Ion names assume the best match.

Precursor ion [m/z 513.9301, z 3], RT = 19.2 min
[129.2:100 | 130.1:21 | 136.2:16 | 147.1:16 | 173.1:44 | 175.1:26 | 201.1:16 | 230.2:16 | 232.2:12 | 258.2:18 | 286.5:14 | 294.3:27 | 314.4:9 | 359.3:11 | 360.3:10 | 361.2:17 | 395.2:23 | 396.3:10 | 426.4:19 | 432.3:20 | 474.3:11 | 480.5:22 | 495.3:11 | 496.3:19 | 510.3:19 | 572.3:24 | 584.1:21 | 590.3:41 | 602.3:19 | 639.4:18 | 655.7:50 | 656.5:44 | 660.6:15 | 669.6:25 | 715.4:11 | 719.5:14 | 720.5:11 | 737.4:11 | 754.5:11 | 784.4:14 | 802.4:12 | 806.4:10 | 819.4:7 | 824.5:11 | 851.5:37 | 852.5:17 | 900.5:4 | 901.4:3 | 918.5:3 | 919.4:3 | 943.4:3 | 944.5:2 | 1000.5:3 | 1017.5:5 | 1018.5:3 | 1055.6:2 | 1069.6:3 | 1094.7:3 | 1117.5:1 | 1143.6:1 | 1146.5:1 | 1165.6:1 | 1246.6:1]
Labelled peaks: y1-H2O at 129.2, y11^2 at 655.7, b3^2 at 173.1, y7 at 851.5, y2 at 294.3, y12^3 at 480.5, y7^2 at 426.4, y7 isotope at 852.5, y1 at 147.1, b2 at 230.2, y6 at 754.5, y6-NH3 at 737.4, y9 at 1094.7, b10 at 1117.5, b11 at 1246.6
ID: TKDTDKPSMLEFK - high, 99%
Mods: none | Calculated mass: 1538.7650 Da | Precursor error: +2.2 ppm | Share of listed intensity explained: 38% | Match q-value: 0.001 | Protein match: Retroelement silencing factor 1 (Resf1, Q5DTW7) | Neutral mass: 1538.768 Da | Residues whose order the peaks leave open: D5-K6, S8-L10

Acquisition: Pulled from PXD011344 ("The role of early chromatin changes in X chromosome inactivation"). Sample from Mus musculus. Recorded for this sample: strain: TX1072 female embryonic stem cell line or derived clone; material: embryonic stem cell nuclear extract; extract: anti-FLAG immunoprecipitation, on-bead digest. Peptides were generated by digestion with trypsin. Tandem mass spectra were obtained on Orbitrap Fusion by means of HCD fragmentation. Expect fragment mass errors of up to 0.5 m/z.